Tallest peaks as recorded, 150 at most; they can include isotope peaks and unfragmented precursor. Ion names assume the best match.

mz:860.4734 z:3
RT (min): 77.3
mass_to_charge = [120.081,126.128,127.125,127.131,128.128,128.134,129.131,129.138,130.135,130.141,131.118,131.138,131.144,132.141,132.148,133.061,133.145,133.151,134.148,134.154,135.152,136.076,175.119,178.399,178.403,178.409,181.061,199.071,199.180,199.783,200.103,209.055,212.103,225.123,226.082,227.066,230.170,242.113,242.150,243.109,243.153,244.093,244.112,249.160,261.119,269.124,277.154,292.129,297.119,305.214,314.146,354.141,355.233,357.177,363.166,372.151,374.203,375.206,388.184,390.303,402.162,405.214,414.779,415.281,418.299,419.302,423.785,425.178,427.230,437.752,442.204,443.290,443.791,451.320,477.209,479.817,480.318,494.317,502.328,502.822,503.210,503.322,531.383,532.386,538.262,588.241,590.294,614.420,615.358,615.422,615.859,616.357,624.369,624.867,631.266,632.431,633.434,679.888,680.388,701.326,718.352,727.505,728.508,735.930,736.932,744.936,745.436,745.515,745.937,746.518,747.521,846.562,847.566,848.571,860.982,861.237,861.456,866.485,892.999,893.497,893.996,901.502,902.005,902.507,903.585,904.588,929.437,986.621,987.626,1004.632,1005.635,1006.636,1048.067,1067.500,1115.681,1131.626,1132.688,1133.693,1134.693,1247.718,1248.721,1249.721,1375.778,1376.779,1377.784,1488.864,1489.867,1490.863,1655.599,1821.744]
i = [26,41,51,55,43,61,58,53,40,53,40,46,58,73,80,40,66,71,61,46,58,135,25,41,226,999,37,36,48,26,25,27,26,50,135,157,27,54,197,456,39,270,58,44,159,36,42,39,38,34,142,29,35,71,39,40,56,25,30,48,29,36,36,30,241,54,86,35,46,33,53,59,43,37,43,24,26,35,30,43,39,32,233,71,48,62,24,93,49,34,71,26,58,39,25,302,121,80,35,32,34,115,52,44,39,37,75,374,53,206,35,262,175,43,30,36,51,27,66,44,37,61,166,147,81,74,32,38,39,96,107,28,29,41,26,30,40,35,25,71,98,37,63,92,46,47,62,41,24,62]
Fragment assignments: 126.128: reporter, 127.125: reporter, 127.131: reporter, 128.128: reporter, 128.134: reporter, 129.131: reporter, 129.138: reporter, 130.135: reporter, 130.141: reporter, 131.138: reporter, 131.144: reporter, 132.141: reporter, 132.148: reporter, 133.145: reporter, 133.151: reporter, 134.148: reporter, 134.154: reporter, 135.152: reporter, 136.076: Y immonium, 243.109: y2-H2O, 244.093: y2-NH3, 244.112: y2-H2O iso1, 261.119: y2, 305.214: whole tag, 314.146: internal QNA, 355.233: internal LLQ, 357.177: y3-NH3, 363.166: internal AQY, 372.151: internal QDQ, 374.203: y3, 375.206: y3 iso1, 388.184: internal TGTQ, 390.303: a1, 402.162: internal GTQD, 405.214: internal QYL, 418.299: b1, 419.302: b1 iso1, 427.230: internal IQNA, 442.204: internal QNAQ, 477.209: internal NAQY, 531.383: b2, 532.386: b2 iso1, 614.420: b3-H2O, 615.422: b3-H2O iso1, 632.431: b3, 633.434: b3 iso1, 727.505: b4-H2O, 728.508: b4-H2O iso1, 745.515: b4, 746.518: b4 iso1, 747.521: b4 iso2, 846.562: b5, 847.566: b5 iso1, 848.571: b5 iso2, 903.585: b6, 904.588: b6 iso1, 986.621: b7-H2O, 987.626: b7-H2O iso1, 1004.632: b7, 1005.635: b7 iso1, 1006.636: b7 iso2, 1132.688: b8, 1133.693: b8 iso1, 1134.693: b8 iso2, 1247.718: b9, 1248.721: b9 iso1, 1249.721: b9 iso2, 1375.778: b10, 1376.779: b10 iso1, 1377.784: b10 iso2, 1488.864: b11, 1489.867: b11 iso1, 1490.863: b11 iso2
Proposed sequence: [+304.2071]-IITITGTQDQIQNAQYLLQN
Match probability: 99%
Protein match: Heterogeneous nuclear ribonucleoprotein K (HNRNPK, P61978)
Position in protein: 434-453
Measured neutral mass: 2578.398 Da
Peptide ends: one end was not made by the enzyme
Order not fixed by the main ion series: Q12-L17, Q19-N20

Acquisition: Species of origin: Homo sapiens. Protease: trypsin. The peptide ions were fragmented by HCD; the mass spectrometer was Orbitrap Fusion Lumos.